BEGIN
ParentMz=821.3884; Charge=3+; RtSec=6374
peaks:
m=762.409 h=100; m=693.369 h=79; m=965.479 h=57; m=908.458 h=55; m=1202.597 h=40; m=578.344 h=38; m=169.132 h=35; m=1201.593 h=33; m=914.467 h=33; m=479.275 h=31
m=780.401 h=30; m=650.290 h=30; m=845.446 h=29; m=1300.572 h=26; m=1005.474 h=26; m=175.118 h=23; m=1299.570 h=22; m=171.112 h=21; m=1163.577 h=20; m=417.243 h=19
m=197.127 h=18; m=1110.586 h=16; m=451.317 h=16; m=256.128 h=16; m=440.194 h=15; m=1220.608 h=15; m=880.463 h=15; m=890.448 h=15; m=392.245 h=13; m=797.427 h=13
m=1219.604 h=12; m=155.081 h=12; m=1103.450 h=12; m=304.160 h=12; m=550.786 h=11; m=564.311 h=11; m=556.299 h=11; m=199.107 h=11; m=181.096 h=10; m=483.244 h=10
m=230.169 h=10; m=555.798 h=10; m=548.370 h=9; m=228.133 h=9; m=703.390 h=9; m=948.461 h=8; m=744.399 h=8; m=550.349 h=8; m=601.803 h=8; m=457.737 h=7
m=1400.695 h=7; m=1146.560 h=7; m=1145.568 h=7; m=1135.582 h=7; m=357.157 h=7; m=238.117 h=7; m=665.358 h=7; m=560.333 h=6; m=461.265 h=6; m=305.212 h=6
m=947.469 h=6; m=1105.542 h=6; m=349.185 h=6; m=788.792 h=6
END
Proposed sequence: [TMTpro]-SSVDSQGPTPVC[Carbamidomethyl]T[Phospho]PTFLER
Probability correct: 99%
Theoretical neutral mass: 2461.1521 Da
Error: -3.5 ppm
Bonds covered: 15 of 18
Order not shown by the fragments: P8-T9, P10-V11, C12-T13
Matched peaks: y1+ 175.12, y2+ 304.16, y3+ 417.24, y4+ 564.31, y5+ 665.36, y6+ 762.41, y8+ 1103.45, y10+ 1299.57, y10++ 650.29, b1+ 392.25, b2+ 479.28, b3+ 578.34, b4+ 693.37, b5+ 780.40, b6+ 908.46, b7+ 965.48, b9+ 1163.58, y6-H2O+ 744.40, y7-H3PO4+ 845.45, y8-H3PO4+ 1005.47, y10-H3PO4+ 1201.59, b2-H2O+ 461.27, b3-H2O+ 560.33, b6-H2O+ 890.45, b7-H2O+ 947.47, b7-NH3+ 948.46, b9-H2O+ 1145.57, b9-NH3+ 1146.56, a3+ 550.35, a6+ 880.46, a9+ 1135.58, internal GP 155.08, internal PV-CO 169.13, internal PT-CO 171.11, internal PT-H2O 181.10, internal PV 197.13, internal PT 199.11, internal GPT-H2O 238.12, internal GPT 256.13, internal PVC[Carbamidomethyl] 357.16, tag ion 305.21, y10-H3PO4+ isotope 1202.60, y10+ isotope 1300.57

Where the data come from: The sample: fraction: 6. Proteolysis: trypsin. Peptide fragmentation: HCD.